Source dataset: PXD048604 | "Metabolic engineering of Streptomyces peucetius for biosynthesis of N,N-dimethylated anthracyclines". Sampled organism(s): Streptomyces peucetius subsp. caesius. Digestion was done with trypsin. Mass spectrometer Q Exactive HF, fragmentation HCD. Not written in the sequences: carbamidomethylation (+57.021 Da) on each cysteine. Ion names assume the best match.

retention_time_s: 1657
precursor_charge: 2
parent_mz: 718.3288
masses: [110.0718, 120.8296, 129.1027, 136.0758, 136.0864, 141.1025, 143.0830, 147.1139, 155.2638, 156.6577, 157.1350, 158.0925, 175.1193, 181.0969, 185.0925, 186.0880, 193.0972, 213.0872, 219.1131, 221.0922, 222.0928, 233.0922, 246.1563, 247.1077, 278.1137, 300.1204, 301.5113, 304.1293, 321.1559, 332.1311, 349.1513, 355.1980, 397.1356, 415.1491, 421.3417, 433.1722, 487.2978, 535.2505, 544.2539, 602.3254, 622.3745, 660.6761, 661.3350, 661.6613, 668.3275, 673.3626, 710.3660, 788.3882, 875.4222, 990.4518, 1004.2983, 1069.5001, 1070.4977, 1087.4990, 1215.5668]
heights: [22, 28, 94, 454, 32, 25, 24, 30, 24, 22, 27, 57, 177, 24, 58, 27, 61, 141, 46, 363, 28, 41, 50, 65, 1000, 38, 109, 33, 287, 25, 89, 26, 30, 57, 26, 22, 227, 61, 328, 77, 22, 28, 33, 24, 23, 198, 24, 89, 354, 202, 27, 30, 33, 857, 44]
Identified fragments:
ion	m/z
imm. Y	136.0758
y1-NH3	158.0925
y1	175.1193
int PD-CO	185.0925
int GGA	186.0880
a2	193.0972
int PD	213.0872
b2	221.0922
b2 13C	222.0928
y2	246.1563
b3	278.1137
int PDS	300.1204
a4	321.1559
b4	349.1513
int PDSD	415.1491
y4	487.2978
y10-H2O 2+	535.2505
y10 2+	544.2539
y5	602.3254
y6	673.3626
y7	788.3882
y8	875.4222
y9	990.4518
y10-H2O	1069.5001
y10-H2O 13C	1070.4977
y10	1087.4990
y12	1215.5668
Suggested sequence: YGGAPDSDADQLAR (high)
Modified residues: none | Elemental formula: C59H90N18O24 | Calculated mass: 1434.6375 Da | Share of listed intensity explained: 85% | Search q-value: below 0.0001 | Measured neutral mass: 1434.643 Da | Stretches of unproven order: Y1-G2, Q11-L12